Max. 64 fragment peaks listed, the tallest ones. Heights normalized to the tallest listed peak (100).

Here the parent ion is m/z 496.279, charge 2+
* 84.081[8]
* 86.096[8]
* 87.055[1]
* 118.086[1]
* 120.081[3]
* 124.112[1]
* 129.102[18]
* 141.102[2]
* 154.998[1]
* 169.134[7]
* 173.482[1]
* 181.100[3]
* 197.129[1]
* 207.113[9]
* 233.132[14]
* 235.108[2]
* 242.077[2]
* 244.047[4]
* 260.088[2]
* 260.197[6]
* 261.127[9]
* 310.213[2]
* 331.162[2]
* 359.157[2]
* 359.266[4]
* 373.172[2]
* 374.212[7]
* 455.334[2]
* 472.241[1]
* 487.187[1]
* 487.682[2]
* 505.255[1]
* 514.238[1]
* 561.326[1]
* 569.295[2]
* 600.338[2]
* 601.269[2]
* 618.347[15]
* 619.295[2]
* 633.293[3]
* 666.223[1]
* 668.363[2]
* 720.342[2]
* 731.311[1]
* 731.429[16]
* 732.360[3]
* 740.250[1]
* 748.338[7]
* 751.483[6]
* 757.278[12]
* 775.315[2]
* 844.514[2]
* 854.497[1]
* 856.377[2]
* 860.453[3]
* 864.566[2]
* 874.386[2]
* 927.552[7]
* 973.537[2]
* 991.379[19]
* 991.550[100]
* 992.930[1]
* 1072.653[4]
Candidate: M(ox)LIGSDVKL - 0.99
Modifications: oxidation on M1 | Backbone bonds with an ion: 7 of 8 | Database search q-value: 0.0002 | Residues whose order the peaks leave open: S5-D6
Assigned peaks: 84.081: immonium K-NH3, 86.096: immonium L/I, 197.129: b2-CH4SO+, 233.132: a2+, 242.077: internal GSD-H2O, 260.088: internal GSD, 260.197: y2+, 261.127: b2+, 310.213: b3-CH4SO+, 359.157: internal GSDV, 359.266: y3+, 373.172: internal IGSD, 374.212: b3+, 561.326: y5+, 569.295: b6-CH4SO+, 600.338: y6-H2O+, 618.347: y6+, 633.293: b6+, 668.363: b7-CH4SO+, 731.429: y7+, 732.360: b7+, 844.514: y8+, 860.453: b8+, 991.550: parent+

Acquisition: The sample analysed here came from Homo sapiens. Take into account that no protease digestion was applied to these peptides. Acquisition was done on Orbitrap Fusion.